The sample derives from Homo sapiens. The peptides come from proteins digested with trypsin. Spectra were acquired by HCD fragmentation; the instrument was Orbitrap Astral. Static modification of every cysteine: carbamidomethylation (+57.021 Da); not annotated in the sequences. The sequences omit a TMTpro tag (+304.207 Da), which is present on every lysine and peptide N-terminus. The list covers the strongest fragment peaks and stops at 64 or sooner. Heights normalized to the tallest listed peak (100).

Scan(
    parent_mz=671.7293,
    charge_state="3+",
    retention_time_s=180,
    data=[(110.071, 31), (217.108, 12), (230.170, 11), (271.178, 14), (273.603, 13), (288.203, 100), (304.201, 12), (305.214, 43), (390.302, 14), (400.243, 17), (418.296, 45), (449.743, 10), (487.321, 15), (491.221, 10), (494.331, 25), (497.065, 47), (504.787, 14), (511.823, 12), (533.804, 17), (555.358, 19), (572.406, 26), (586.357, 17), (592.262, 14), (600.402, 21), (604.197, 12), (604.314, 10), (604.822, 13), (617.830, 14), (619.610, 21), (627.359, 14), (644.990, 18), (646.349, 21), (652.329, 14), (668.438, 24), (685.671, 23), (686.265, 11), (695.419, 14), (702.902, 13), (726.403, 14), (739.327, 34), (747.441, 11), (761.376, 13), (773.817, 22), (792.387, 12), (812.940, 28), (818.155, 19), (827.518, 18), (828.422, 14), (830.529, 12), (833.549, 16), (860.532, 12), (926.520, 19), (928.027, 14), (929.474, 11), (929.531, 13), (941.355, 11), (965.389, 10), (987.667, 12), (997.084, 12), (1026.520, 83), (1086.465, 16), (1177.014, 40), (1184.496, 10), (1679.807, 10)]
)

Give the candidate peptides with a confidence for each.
{"LHKPPADSGVDLR": 0.99}

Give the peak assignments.
288.203 y2; 646.349 y6; 761.376 y7; 929.474 y9; 1026.520 y10; 418.296 b1; 555.358 b2; 987.667 b3; 494.331 b3²⁺; 271.178 y2-NH3; 747.441 b9-H2O²⁺; 390.302 a1; 110.071 H immonium; 305.214 whole tag